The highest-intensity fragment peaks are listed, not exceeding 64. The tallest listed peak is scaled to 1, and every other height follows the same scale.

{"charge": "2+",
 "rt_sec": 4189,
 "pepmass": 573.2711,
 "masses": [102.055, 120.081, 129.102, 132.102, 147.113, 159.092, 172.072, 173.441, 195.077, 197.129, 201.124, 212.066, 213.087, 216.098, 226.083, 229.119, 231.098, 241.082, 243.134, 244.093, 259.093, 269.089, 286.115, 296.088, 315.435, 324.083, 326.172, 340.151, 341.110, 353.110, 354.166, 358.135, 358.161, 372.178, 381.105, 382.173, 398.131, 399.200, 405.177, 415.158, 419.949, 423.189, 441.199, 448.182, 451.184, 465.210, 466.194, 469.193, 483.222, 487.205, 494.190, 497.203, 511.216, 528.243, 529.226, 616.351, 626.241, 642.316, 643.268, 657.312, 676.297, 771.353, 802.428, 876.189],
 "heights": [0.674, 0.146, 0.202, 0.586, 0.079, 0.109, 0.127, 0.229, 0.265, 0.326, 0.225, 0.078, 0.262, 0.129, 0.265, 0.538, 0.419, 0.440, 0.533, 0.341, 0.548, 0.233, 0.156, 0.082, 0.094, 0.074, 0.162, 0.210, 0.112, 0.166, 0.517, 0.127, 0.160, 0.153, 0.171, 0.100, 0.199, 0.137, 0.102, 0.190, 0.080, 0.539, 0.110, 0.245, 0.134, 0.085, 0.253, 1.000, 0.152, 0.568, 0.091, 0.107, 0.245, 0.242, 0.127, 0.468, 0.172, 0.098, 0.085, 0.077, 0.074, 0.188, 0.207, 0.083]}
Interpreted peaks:
102.06: a1
132.10: y1
172.07: internal GN
201.12: internal LD-CO
216.10: internal NE-CO
226.08: internal NE-H2O
229.12: internal LD
231.10: a2
241.08: b2-H2O
243.13: y2-H2O
244.09: internal NE
259.09: b2
286.12: internal GNN
354.17: b3-H2O
358.14: internal NNE
358.16: y3-NH3
372.18: b3
399.20: internal LGNN
415.16: internal GNNE
469.19: b4-H2O
487.21: b4
528.24: y5-H2O
529.23: y5-NH3
642.32: y6-NH3
657.31: b6
771.35: b7
ID: EELDLGNNEI, secure
PTMs: none | Chemical formula: C47H76N12O21 | Precursor mass error: +2.5 ppm | Matched intensity: 57% | Cleavages seen: 6 of 9 | Taxon: Homo sapiens | Order taken from the database: L5-G6, N8-E9

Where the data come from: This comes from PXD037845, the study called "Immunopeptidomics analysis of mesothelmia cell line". The sample originates from Homo sapiens. No protease digestion was performed before the peptides were measured. The peptides were measured on Orbitrap Fusion.